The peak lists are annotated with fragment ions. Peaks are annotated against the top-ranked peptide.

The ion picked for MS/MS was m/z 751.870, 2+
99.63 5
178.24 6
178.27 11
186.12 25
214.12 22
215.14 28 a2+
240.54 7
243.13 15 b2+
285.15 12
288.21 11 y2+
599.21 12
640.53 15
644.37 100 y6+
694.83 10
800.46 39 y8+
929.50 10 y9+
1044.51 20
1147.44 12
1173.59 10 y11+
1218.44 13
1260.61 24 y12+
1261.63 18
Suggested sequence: LESEDEGVPSTAIR - fairly high, 90%
Monoisotopic mass: 1501.7260 Da; Intensity explained: 56%; Backbone bonds with an ion: 6 of 13; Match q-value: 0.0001; Neutral mass: 1501.725 Da

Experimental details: Sample details: organism: Saccharomyces cerevisiae. Proteins were subjected to digestion with trypsin. Fragmentation = HCD.